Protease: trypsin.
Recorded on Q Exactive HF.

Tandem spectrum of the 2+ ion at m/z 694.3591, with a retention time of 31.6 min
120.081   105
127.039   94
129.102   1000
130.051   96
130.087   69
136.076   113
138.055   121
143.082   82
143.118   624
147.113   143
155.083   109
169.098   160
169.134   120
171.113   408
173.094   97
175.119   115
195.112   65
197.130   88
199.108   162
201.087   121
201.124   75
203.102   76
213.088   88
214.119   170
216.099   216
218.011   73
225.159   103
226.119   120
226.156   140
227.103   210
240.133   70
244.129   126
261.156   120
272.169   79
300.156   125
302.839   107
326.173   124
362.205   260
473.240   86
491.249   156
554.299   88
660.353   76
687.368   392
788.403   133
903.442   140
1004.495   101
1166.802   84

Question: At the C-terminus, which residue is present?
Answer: Lysine [K].

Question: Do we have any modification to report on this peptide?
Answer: None.

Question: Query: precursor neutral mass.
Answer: Evaluating 2 × (m/z − 1.00728) gives 1386.704 Da.

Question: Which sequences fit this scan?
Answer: {"GIVNTDTPVETNK": "99%"}

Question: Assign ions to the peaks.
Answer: y1 at 147.113 | y2 at 261.156 | y3 at 362.205 | y4 at 491.249 | y6 at 687.368 | y8 at 903.442 | y9 at 1004.495 | b2 at 171.113 | y1-18 at 129.102 | y1-17 at 130.087 | y2-17 at 244.129 | y4-18 at 473.240 | a2 at 143.118 | internal PVE at 326.173

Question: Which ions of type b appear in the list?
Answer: b2.

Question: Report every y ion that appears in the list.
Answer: y1, y2, y3, y4, y6, y8 and y9.

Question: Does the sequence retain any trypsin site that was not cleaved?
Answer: Missed sites: 0.

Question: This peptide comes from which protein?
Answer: Glucan endo-1,3-beta-D-glucosidase 1 (ALT_8678, A0AAN4TEK3, Aspergillus lentulus), residues 263 to 275 (other genes whose proteins hold it: 3).